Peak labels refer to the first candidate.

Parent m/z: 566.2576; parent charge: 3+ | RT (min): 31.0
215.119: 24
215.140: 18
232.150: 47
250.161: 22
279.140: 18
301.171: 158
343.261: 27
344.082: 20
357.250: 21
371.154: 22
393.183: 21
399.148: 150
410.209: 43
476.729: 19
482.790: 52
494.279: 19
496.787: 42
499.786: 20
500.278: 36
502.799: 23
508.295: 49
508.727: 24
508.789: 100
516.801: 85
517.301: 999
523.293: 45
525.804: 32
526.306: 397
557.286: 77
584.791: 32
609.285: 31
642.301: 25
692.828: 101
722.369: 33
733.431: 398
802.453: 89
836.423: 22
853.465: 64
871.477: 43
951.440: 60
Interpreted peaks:
343.261 y2
215.140 b2
584.791 y10-H3PO4^2+
642.301 y11-H3PO4^2+
692.828 y12-H3PO4^2+
Potential peptides:
#1 TLTDEVNS(+79.97)PDSDR(+6.02)R(+6.02) (prob. 0.50)
#2 TLTDEVNSPDS(+79.97)DR(+6.02)R(+6.02) (prob. 0.20)
The doubt is over which residue is modified.
Observed mass: 1695.751 Da

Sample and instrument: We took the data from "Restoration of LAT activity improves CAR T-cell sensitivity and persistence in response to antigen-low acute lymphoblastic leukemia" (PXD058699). The sample under study is from Homo sapiens. Sample details: strain: Jurkat (CD22BBz CAR clone) co-incubated with NALM6; material: cells; time: 15 min co-incubation; extract: phosphopeptides (TiO2 and Fe-NTA enrichment); fraction: high pH fraction 6. Peptides were produced with trypsin as the protease. How were the spectra acquired? On Q Exactive HF-X, using HCD.